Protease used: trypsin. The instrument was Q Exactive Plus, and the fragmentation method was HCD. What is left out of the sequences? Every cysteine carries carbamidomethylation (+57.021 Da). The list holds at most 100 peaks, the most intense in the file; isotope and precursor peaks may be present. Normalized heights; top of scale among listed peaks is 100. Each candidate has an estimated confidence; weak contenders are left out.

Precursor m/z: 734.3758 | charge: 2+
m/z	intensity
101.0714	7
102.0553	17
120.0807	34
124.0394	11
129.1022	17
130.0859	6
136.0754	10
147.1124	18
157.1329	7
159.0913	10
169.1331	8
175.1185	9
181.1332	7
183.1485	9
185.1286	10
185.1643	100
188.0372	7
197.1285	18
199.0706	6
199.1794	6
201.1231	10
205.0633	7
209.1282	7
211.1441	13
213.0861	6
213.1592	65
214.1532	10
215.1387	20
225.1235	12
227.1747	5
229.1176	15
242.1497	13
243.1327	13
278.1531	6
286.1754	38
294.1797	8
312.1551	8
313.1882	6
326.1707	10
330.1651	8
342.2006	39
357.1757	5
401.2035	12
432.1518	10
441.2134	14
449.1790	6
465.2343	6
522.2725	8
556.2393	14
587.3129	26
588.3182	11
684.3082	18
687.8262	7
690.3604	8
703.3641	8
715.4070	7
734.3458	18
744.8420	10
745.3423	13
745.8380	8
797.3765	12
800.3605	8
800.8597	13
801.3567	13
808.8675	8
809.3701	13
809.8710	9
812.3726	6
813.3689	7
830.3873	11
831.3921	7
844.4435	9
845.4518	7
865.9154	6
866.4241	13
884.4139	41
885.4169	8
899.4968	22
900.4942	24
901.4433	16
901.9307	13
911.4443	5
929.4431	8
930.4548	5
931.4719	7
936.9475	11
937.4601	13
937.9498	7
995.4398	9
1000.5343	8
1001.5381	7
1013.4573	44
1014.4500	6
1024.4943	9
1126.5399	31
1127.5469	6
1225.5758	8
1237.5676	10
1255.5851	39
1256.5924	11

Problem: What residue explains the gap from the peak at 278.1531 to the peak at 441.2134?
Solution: That is a gap of 163.0603, so it matches tyrosine (Y) (residue mass 163.0633).

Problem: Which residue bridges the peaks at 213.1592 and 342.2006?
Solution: The gap comes to 129.0414. The residue that fits is glutamate (E), residue mass 129.0426.

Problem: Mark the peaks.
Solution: 147.1124 y1; 278.1531 y2; 441.2134 y3; 556.2393 y4; 797.3765 y6; 884.4139 y7; 1013.4573 y8; 1126.5399 y9; 1255.5851 y10; 213.1592 b2; 342.2006 b3; 129.1022 y1-18; 130.0859 y1-17; 995.4398 y8-18; 1237.5676 y10-18; 185.1643 a2; 312.1551 LES-18 internal; 330.1651 LES internal; 357.1757 IQD internal; 101.0714 imm Q; 102.0553 imm E; 136.0754 imm Y; 885.4169 y7 M+1; 1127.5469 y9 M+1; 1256.5924 y10 M+1

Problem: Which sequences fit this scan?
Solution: LVELESIQDYMK
Match probability: 0.99
Alternatives: none close

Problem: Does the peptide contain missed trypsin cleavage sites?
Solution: It has none.

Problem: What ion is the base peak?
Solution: Peak m/z 185.1643 -> a2: the first 2 residues (LV), charge 1+, minus CO.

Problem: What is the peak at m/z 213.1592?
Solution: The ion observed at m/z 213.1592 is b2. It represents the first 2 residues (LV), charge 1+.

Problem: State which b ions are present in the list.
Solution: b2 and b3.